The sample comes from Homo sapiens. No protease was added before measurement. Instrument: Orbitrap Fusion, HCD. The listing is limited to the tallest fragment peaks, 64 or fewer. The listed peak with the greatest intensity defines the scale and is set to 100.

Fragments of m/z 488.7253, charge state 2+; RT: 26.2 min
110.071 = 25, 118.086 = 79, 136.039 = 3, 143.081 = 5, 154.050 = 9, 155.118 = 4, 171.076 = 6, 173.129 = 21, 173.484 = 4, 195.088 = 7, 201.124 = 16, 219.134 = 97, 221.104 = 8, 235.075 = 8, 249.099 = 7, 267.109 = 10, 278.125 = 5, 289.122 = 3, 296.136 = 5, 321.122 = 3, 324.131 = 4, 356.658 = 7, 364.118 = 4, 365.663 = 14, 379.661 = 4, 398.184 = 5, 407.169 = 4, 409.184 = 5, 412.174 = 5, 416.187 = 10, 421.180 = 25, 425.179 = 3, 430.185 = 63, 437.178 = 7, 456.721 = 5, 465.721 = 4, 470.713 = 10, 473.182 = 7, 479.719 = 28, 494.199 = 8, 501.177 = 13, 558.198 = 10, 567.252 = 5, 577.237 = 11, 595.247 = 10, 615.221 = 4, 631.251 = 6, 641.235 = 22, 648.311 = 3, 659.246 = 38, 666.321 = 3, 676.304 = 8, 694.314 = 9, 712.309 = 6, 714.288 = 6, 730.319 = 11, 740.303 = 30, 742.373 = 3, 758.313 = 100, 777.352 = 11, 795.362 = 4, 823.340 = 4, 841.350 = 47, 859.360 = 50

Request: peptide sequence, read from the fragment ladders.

Precursor: m/z 488.7253; charge: 2+; neutral mass: 975.436 Da.

For the y series, read from the C-terminus and start from water plus a proton (19.018):
y1 118.086: +99.068 = V
y2 219.134: +101.048 = T
y? 742.373: +523.239 = a gap that this step does not resolve
Whole peptide (MH+) minus the last y ion: 234.07 = possibly M(+15.99) + S

b series, read from the N-terminus, beginning at a proton (1.007):
b2 235.075: +234.068 = possibly C + M, or M(+15.99) + S
b3 364.118: +129.043 = E
b4 501.177: +137.059 = H
b5 558.198: +57.021 = G
b6 659.246: +101.048 = T
b7 758.313: +99.067 = V
b8 859.360: +101.047 = T
From the final b ion to the full peptide (MH+, water subtracted): 99.07 = V

Putting the steps together: <234.068>EHGTVTV. This is not a full sequence.

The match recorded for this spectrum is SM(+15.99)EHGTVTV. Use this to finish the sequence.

Gap 234.068 -> SM(+15.99) (234.067)
Peptide mass: 975.433 Da (calculated).

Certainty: secure, 99%
Fragment matches:
immonium H	110.071
y_1	118.086
b_2-CH4SO	171.076
internal HG	195.088
y_2-H2O	201.124
y_2	219.134
b_2	235.075
internal EH-H2O	249.099
internal EH	267.109
internal HGT-H2O	278.125
internal HGT	296.136
b_6-H2O++	321.122
internal EHG	324.131
b_3	364.118
b_7++	379.661
b_8-H2O++	421.180
internal EHGT	425.179
b_8++	430.185
b_4-CH4SO	437.178
a_4	473.182
prec-H2O++	479.719
b_5-CH4SO	494.199
b_4	501.177
b_5	558.198
b_6-CH4SO	595.247
a_6	631.251
b_6-H2O	641.235
b_6	659.246
b_7-CH4SO	694.314
a_7	730.319
b_7-H2O	740.303
y_7	742.373
b_7	758.313
b_8-CH4SO	795.362
b_8-H2O	841.350
b_8	859.360